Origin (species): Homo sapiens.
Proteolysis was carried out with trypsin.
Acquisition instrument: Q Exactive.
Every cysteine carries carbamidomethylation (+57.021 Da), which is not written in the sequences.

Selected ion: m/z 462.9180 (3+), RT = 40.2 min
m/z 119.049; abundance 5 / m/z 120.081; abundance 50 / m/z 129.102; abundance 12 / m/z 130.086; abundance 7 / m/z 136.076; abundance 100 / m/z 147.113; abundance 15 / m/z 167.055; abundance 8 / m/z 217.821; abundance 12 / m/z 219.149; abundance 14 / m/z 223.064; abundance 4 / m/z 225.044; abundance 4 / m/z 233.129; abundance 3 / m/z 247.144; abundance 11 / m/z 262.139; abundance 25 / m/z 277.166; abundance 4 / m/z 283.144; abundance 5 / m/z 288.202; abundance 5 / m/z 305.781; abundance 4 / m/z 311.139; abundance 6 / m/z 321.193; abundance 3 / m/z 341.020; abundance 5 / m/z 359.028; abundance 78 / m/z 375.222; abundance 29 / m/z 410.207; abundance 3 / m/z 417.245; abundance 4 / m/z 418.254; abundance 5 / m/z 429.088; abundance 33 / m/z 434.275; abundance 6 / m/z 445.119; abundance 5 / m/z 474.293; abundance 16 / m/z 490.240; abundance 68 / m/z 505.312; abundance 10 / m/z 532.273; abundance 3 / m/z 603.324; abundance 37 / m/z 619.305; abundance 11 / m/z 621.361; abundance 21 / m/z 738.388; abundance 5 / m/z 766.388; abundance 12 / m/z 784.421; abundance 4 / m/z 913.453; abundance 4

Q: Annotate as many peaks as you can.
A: imm F at 120.081, y1-18 at 129.102, y1-17 at 130.086, imm Y at 136.076, y1 at 147.113, FV-28 internal at 219.149, FV internal at 247.144, y2 at 262.139, YF-28 internal at 283.144, YF internal at 311.139, y3 at 375.222, YFV internal at 410.207, y4 at 474.293, b4 at 490.240, b5 at 603.324, y5 at 621.361, a6 at 738.388, b6 at 766.388, y6 at 784.421, b7 at 913.453

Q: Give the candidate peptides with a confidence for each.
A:
* RAFDLYFVLDK [high]

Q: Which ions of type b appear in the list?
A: b4, b5, b6 and b7.

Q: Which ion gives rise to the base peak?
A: The peak at m/z 136.076 is assigned to imm Y, which represents the immonium ion of tyrosine.